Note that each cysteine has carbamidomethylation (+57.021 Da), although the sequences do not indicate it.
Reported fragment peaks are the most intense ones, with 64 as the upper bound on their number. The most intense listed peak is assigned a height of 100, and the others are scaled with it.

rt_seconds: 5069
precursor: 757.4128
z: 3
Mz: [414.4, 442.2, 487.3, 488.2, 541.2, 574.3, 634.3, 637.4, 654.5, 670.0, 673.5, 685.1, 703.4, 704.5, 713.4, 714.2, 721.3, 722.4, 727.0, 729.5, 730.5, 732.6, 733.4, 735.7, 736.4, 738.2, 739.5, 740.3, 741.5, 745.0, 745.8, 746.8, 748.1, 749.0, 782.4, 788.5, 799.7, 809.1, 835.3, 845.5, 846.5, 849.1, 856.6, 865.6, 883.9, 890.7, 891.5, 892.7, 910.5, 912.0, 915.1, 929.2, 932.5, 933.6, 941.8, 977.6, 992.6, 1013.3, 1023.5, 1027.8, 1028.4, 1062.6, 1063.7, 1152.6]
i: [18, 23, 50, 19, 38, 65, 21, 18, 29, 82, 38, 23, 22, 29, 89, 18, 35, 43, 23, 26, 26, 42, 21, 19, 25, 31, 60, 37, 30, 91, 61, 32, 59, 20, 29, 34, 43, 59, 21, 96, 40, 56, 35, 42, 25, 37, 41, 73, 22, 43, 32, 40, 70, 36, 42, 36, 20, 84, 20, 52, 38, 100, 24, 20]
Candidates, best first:
1. LTNIVLQQLEDASGDVSGLAVK: very high
Modifications: none
Formula: C98H168N26O35
Order not fixed by the main ion series: L1-T2, N3-I4, G18-L19
Peak identities:
| m/z | ion |
|---|---|
| 487.3 | y5 |
| 574.3 | y6 +S |
| 673.5 | y7 +V |
| 788.5 | y8 +D |
| 845.5 | y9 +G |
| 932.5 | y10 +S |
| 745.0 | y15++ |
| 809.1 | y16++ +Q |
| 865.6 | y17++ +L |
| 915.1 | y18++ +V |
| 1028.4 | y20++ +NI |
| 442.2 | b4 |
| 541.2 | b5 +V |
| 654.5 | b6 +L |
| 782.4 | b7 +Q |
| 910.5 | b8 +Q |
| 1023.5 | b9 +L |
| 1152.6 | b10 +E |
| 634.3 | b11++ +D |
| 670.0 | b12++ +A |
| 713.4 | b13++ +S |
| 799.7 | b15++ +GD |
| 849.1 | b16++ +V |
| 892.7 | b17++ +S |
| 977.6 | b19++ +GL |
| 1013.3 | b20++ +A |
| 1062.6 | b21++ +V |
| 637.4 | b6-NH3 |
| 704.5 | b13-H2O++ |
| 488.2 | y5 isotope |
| 846.5 | y9 isotope |
| 933.6 | y10 isotope |

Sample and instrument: The peptides result from digestion with trypsin. Acquired with CID fragmentation. Fragment tolerance: 0.5 m/z.